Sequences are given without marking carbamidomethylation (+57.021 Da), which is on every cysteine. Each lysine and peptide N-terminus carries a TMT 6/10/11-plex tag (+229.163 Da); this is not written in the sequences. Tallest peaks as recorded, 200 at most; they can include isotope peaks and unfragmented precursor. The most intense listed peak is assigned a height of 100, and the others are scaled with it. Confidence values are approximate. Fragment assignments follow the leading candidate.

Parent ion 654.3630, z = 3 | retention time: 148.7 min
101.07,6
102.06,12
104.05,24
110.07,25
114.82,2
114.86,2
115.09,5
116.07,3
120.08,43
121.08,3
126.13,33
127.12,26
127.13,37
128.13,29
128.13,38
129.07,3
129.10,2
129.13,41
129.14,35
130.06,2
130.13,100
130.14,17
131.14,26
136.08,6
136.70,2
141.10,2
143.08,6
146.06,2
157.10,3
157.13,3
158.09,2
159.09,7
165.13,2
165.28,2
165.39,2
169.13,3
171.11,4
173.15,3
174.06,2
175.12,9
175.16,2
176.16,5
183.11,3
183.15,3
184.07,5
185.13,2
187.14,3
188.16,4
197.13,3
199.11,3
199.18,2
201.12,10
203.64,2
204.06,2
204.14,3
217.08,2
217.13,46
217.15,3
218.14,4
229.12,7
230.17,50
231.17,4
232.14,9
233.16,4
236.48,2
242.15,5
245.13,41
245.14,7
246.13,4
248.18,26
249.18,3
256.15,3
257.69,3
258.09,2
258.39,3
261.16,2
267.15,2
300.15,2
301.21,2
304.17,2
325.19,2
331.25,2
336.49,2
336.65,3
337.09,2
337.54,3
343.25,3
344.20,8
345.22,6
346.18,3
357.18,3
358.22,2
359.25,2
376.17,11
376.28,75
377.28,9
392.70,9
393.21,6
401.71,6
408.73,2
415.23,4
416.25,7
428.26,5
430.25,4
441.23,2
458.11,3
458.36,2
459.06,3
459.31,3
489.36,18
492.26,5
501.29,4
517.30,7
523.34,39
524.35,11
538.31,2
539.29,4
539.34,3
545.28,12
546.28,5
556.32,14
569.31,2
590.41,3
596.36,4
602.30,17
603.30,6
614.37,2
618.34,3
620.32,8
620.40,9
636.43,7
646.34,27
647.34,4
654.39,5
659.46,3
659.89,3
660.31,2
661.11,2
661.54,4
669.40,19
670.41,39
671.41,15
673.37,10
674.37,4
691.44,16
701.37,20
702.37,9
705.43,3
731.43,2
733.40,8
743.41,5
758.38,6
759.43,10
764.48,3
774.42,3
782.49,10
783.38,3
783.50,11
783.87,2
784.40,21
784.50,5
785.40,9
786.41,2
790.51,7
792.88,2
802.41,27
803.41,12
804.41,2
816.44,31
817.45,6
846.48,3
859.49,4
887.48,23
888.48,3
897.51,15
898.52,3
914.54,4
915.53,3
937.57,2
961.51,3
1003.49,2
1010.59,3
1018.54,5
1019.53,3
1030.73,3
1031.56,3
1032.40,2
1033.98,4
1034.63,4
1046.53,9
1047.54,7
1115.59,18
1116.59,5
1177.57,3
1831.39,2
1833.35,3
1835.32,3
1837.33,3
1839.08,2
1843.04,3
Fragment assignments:
* 175.12 = y1+
* 232.14 = y2+
* 345.22 = y3+
* 492.26 = y4+
* 620.32 = y5+
* 733.40 = y6+
* 846.48 = y7+
* 961.51 = y8+
* 416.25 = b1+
* 517.30 = b2+
* 646.34 = b3+
* 759.43 = b4+
* 816.44 = b5+
* 887.48 = b6+
* 1115.59 = b8+
* 158.09 = y1-NH3+
* 428.26 = y4-CH4SO+
* 556.32 = y5-CH4SO+
* 669.40 = y6-CH4SO+
* 782.49 = y7-CH4SO+
* 415.23 = y7-NH3++
* 897.51 = y8-CH4SO+
* 1010.59 = y9-CH4SO+
* 618.34 = a3+
* 731.43 = a4+
* 859.49 = a6+
* 101.07 = immonium Q
* 102.06 = immonium E
* 104.05 = immonium M
* 159.09 = immonium W
* 230.17 = intact tag
* 126.13 = reporter ion
* 127.12 = reporter ion
* 127.13 = reporter ion
* 128.13 = reporter ion
* 128.13 = reporter ion
* 129.13 = reporter ion
* 129.14 = reporter ion
* 130.13 = reporter ion
* 130.14 = reporter ion
* 131.14 = reporter ion
* 231.17 = intact tag iso1
* 647.34 = b3+ iso1
* 817.45 = b5+ iso1
* 888.48 = b6+ iso1
* 898.52 = y8-CH4SO+ iso1
* 1116.59 = b8+ iso1
Sequences that fit:
1. WTELGALDILQM[Oxidation]LGR (0.99)
Molecular formula: C85[13C]4H146N21[15N]O25S
Bonds covered: 14 of 14
Protein match: U5 small nuclear ribonucleoprotein 200 kDa helicase (Snrnp200, Q6P4T2)
Order not fixed by the main ion series: none

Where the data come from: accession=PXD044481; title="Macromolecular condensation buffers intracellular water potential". In terms of species, the sample is from Mus musculus. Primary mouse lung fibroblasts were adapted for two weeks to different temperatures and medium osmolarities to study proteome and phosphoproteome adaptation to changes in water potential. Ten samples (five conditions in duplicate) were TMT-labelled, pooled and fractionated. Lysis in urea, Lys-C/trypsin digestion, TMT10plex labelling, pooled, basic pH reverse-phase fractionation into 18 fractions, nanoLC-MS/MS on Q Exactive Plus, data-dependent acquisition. Conditions of this sample: material: primary lung fibroblasts; tmt channels: control, hypoosmotic, hyperosmotic, low temperature, high temperature (duplicates) mixed in one run. Protease for the digest: trypsin. Fragmentation = HCD.